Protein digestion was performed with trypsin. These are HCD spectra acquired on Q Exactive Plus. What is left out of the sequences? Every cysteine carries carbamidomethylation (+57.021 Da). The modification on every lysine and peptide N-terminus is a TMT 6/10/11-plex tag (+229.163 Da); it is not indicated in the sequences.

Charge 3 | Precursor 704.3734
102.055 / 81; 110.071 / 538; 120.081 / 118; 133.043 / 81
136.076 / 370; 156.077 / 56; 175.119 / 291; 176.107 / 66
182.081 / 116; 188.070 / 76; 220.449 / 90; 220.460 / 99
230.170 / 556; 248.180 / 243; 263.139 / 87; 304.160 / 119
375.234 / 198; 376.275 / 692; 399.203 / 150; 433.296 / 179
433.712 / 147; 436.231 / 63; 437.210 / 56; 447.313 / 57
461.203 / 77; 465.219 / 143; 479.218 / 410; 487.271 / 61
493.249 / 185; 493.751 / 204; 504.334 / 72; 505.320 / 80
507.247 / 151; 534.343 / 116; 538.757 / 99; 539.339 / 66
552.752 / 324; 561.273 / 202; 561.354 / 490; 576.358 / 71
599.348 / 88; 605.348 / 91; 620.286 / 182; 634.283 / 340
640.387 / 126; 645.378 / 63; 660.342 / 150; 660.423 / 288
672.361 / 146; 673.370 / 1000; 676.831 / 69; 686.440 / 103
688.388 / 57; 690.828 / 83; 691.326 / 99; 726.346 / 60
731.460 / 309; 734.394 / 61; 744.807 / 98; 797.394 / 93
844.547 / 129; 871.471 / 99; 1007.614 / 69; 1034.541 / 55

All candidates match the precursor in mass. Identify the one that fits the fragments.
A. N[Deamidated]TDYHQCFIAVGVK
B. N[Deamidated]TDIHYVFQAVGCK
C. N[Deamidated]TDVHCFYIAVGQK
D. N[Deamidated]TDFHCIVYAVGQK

Candidate C. b and y ions matched in the spectrum: 2 for A, 2 for B, 16 for C and 8 for D.

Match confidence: 0.95
Explained peaks: 376.275 (y1); 230.170 (intact tag); 110.071 (H immonium); 561.354 (y3); 479.218 (b6++); 136.076 (Y immonium); 634.283 (b8++); 552.752 (b7++); 731.460 (y5); 660.423 (y4); 561.273 (b3); 399.203 (b5++); 660.342 (b4); 844.547 (y6); 120.081 (F immonium); 691.326 (b9++ isotope); 797.394 (b5); 690.828 (b9++); 133.043 (C(cam) immonium); 504.334 (y2); 1007.614 (y7); 726.346 (b10++)